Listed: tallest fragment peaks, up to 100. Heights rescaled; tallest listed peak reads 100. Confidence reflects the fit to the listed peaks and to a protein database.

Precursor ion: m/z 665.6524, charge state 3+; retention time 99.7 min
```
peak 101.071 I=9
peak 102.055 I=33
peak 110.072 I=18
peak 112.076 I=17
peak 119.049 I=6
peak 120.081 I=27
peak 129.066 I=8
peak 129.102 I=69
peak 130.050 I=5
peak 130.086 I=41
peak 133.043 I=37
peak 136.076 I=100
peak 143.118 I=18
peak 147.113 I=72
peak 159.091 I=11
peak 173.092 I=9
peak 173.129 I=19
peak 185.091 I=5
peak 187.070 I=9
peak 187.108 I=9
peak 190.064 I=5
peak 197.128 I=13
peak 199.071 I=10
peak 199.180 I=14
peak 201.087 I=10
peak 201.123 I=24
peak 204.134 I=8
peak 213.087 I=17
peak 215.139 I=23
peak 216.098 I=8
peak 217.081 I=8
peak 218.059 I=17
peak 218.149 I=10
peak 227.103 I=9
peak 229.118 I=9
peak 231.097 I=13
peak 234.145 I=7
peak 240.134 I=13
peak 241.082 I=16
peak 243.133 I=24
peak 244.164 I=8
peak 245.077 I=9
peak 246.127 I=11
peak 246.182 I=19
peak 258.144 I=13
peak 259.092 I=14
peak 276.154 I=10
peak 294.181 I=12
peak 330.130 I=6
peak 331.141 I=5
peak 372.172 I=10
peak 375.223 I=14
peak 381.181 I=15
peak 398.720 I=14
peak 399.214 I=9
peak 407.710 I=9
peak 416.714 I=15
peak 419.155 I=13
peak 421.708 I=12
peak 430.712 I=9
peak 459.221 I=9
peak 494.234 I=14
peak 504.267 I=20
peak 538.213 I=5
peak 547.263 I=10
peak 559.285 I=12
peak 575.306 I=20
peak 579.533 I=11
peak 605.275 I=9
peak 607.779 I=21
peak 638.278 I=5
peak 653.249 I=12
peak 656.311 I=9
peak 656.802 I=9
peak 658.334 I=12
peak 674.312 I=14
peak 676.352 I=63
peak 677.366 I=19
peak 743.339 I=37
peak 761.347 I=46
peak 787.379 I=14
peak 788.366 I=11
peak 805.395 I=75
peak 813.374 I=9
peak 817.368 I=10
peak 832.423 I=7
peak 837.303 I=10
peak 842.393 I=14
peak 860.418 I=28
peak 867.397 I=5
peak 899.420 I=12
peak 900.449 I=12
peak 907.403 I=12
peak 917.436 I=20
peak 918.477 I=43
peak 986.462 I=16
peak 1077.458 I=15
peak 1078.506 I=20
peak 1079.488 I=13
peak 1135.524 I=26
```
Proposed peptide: (ac)-KKMEDSVGC(cam)LETAEEVK (confidence 95%)
Modifications: acetylation on the N-terminus and carbamidomethylation on C9
Error: +0.9 ppm
Share of listed intensity explained: 63%
Cleavages seen: 13 of 16
Protein match: Myosin-9 (MYH9, P35579)
Taxon: Homo sapiens
Order not fixed by the main ion series: K1-E4
Identified fragments: y7 at 805.395; y1 at 147.113; y1-H2O at 129.102; y6 at 676.352; b6 at 761.347; y8 at 918.477; y1-NH3 at 130.086; b6-H2O at 743.339; C(cam) immonium at 133.043; E immonium at 102.055; b7 at 860.418; y10 at 1135.524; internal EV-CO at 201.123; internal LE at 243.133; internal LE-CO at 215.139; y4 at 504.267; b8 at 917.436; y9 at 1078.506; y5 at 575.306; y2 at 246.182; a1 at 143.118; internal ET-H2O at 213.087; internal GC(cam) at 218.059; internal EE-H2O at 241.082; b6^2 at 381.181; b9 at 1077.458; b5 at 674.312; y7-H2O at 787.379; b7-H2O at 842.393; y3 at 375.223; internal EE at 259.092; internal ET at 231.097; b4 at 559.285; b8-H2O at 899.420; b7-H2O^2 at 421.708; y6-H2O at 658.334; y7-NH3 at 788.366; internal AE at 201.087; b6-H2O^2 at 372.172; b8^2 at 459.221; b5-H2O at 656.311; internal SV at 187.108; b7^2 at 430.712; internal ED at 245.077; internal EV at 229.118; internal TA at 173.092; internal ED-CO at 217.081; a7 at 832.423; internal AEE at 330.130; internal GC(cam)-CO at 190.064; internal GC(cam)L at 331.141

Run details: Species of origin: Homo sapiens. Conditions of this sample: material: colorectal tissue, microdissected cells (FFPE); clinical group: adenoma. Proteolysis was carried out with trypsin. Which fragmentation method? HCD.